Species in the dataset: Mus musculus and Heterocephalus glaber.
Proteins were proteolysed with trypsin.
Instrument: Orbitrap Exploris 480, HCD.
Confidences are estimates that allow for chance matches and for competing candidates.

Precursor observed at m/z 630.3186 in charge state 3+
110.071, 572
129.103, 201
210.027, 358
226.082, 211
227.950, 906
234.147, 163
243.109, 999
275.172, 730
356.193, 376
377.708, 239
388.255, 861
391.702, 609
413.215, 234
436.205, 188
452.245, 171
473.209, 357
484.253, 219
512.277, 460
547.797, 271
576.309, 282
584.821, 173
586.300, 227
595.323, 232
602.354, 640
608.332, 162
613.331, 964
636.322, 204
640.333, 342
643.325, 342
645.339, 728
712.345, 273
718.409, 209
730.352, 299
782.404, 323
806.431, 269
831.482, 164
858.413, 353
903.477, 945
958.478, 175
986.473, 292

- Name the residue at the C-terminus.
  Lysine (K)

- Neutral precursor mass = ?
  1887.934 Da, calculated as (m/z − 1.00728) × 3.

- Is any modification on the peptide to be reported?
  Yes. Modification list: deamidation on N16.

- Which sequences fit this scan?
  NRSDIGSQQPGLSLSN[Deamidated]SK
Confidence in the match: high, 95%
Close rivals: none found

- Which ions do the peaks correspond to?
  y1-H2O = 129.103 | y2 = 234.147 | y4 = 436.205 | y9²⁺ = 452.245 | b4 = 473.209 | b5 = 586.300 | y6 = 636.322 | b6 = 643.325 | b7-H2O = 712.345 | b7 = 730.352 | y8 = 806.431 | b8 = 858.413 | y9 = 903.477 | a9 = 958.478 | b9 = 986.473

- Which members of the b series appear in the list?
  b4, b5, b6, b7, b8 and b9.

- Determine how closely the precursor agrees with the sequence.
  The error is +2.8 ppm, given a calculated m/z of 630.3168.

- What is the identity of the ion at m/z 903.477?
  That peak, m/z 903.477, is y9: the last 9 residues (PGLSLSNSK), charge 1+.